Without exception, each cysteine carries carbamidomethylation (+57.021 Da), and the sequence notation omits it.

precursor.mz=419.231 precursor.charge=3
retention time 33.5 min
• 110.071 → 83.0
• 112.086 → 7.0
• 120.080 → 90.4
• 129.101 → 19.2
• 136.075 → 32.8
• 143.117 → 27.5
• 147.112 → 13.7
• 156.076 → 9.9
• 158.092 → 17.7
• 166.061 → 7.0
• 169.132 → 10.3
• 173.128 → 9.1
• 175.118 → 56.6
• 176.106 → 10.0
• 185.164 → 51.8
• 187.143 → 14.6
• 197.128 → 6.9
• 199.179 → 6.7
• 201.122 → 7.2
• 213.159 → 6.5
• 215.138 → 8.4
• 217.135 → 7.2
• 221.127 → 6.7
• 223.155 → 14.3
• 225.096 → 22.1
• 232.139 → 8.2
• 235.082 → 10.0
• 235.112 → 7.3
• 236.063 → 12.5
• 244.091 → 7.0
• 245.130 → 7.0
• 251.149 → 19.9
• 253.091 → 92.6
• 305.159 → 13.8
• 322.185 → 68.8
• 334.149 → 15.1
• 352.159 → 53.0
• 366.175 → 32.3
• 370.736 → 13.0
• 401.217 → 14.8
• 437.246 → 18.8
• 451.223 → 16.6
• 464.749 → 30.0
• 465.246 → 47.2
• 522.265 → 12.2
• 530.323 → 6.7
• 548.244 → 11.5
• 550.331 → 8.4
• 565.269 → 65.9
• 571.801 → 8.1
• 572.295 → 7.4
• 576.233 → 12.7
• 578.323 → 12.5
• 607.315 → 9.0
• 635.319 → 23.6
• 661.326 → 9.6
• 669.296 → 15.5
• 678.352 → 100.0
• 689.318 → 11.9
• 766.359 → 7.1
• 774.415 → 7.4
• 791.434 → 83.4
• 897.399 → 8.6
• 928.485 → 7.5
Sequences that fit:
1. LVDHLINEFR (99%)
Calculated mass: 1254.6721 Da
Intensity explained: 74%
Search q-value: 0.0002
Measured neutral mass: 1254.671 Da
Ion assignments:
y(1) +R 175.118
y(2) +F 322.185
y(3) +E 451.223
y(4) +N 565.269
y(5) +I 678.352
y(6) +L 791.434
y(7) +H 928.485
y(7)(2+) 464.749
y(8)(2+) +D 522.265
y(9)(2+) +V 571.801
b(2) +LV 213.159
b(4) +DH 465.246
b(5) +L 578.323
y(1)-17 158.092
y(2)-17 305.159
y(4)-17 548.244
y(5)-17 661.326
y(6)-17 774.415
a(2) 185.164
a(4) 437.246
a(5) 550.331
int HL-28 223.155
int DH-28 225.096
int NE 244.091
int HL 251.149
int DH 253.091
int VDH 352.159
int DHL 366.175
imm H 110.071
imm R-17 112.086
imm F 120.080

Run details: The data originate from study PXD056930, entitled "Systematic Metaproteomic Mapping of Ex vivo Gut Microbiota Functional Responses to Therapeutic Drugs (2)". Conditions of this sample: organism: human gut metagenome; material: feces (ex vivo cultured gut microbiota). The enzyme used for digestion was trypsin. Data were collected with HCD fragmentation on Orbitrap Exploris 480.